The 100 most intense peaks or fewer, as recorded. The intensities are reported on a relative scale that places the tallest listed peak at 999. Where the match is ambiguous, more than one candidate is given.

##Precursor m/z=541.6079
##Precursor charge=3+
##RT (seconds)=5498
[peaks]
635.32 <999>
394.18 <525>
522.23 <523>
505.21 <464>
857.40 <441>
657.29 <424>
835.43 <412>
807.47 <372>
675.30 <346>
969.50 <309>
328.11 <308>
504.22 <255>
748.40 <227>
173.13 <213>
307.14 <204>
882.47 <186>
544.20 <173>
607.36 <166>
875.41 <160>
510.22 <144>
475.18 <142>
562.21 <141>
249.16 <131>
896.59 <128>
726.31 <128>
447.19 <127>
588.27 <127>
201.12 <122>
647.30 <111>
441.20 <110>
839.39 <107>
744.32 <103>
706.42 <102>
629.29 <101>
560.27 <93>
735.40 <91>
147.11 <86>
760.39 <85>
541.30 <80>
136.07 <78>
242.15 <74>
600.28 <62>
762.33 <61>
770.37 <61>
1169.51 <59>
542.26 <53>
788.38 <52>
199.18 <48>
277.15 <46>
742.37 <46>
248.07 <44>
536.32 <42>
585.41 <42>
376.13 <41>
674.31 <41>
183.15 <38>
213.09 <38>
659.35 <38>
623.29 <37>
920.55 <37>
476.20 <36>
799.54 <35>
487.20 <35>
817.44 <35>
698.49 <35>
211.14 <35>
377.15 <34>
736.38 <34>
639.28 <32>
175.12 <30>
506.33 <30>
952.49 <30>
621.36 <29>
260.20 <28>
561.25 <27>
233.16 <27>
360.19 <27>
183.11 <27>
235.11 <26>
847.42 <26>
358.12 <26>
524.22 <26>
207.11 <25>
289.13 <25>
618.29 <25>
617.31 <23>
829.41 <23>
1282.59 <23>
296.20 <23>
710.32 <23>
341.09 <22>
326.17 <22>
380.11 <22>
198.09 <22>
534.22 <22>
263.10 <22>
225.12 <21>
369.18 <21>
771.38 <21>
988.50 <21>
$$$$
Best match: LPDDFSISIIQSC[Carbamidomethyl]K
How sure: 99%
Modified residues: carbamidomethylation on C13; Molecular formula: C71H115N17O24S; Mass error: -0.2 ppm; Matched intensity: 62%; Source protein: Uncharacterized protein (g.33660, A0A1B6GWR2); Neutral mass: 1621.802 Da; Stretches of unproven order: L1-P2
Fragment ions:
y_1	147.11
a_2	183.15
internal-FS-CO	207.11
b_2	211.14
internal-PD	213.09
internal-FS	235.11
internal-IQ	242.15
internal-SC[Carbamidomethyl]	248.07
internal-DF	263.10
y_2-H2O	289.13
y_2	307.14
b_3	326.17
internal-PDD	328.11
internal-QSC[Carbamidomethyl]-H2O	358.12
internal-QSC[Carbamidomethyl]	376.13
y_3-NH3	377.15
y_3	394.18
b_4	441.20
internal-PDDF	475.18
y_4-H2O	504.22
y_4-NH3	505.21
y_4	522.23
a_5	560.27
internal-PDDFS	562.21
b_5	588.27
y_5-H2O	617.31
y_5-NH3	618.29
y_5	635.32
a_6	647.30
b_6-H2O	657.29
b_6	675.30
y_6	748.40
a_7	760.39
b_7-H2O	770.37
b_7	788.38
y_7	835.43
a_8	847.42
b_8-H2O	857.40
b_8	875.41
b_9	988.50
Likely co-fragmented peptide: LSFNDFVIK (2+), giving b_2 201.12, y_2 260.20, y_4 506.33, y_5 621.36, y_6 735.40, y_7 882.47, y_8 969.50

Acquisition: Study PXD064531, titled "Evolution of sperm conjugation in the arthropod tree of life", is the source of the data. Experimental condition: organism: Cuerna striata; material: spermatostyles (pooled from several males); extract: SDS-PAGE gel slice, in-gel tryptic digest; fraction: gel slice 3. The digesting enzyme was trypsin. The measurements were made on Orbitrap Fusion Lumos.